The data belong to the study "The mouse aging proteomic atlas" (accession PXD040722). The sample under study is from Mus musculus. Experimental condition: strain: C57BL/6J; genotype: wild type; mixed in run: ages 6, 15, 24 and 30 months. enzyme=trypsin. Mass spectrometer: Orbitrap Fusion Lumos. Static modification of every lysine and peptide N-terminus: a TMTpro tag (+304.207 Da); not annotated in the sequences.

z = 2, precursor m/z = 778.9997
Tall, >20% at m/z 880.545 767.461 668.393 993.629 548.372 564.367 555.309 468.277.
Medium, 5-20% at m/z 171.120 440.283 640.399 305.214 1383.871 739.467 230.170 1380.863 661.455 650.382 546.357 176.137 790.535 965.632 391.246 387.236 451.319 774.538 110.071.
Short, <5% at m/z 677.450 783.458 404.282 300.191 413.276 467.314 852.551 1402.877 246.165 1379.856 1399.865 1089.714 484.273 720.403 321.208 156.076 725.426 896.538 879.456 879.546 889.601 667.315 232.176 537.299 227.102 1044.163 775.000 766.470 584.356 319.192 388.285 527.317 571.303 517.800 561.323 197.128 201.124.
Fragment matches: 451.319 y(1); 564.367 y(2); 677.450 y(3); 790.535 y(4); 889.601 y(5); 1089.714 y(7); 468.277 b(1); 555.309 b(2); 668.393 b(3); 767.461 b(4); 880.545 b(5); 993.629 b(6); 546.357 y(2)-H2O; 537.299 b(2)-H2O; 650.382 b(3)-H2O; 440.283 a(1); 527.317 a(2); 640.399 a(3); 739.467 a(4); 852.551 a(5); 965.632 a(6); 201.124 internal SL; 300.191 internal SLV; 413.276 internal SLVI; 305.214 tag ion
Suggested sequence: YSLVIIP(+15.99)K (0.90)
PTMs: oxidation on P7 | Monoisotopic mass: 1555.9835 Da | Backbone bonds with an ion: 7 of 7 | Protein's organism: Mus musculus | Measured neutral mass: 1555.985 Da | Order not shown by the fragments: none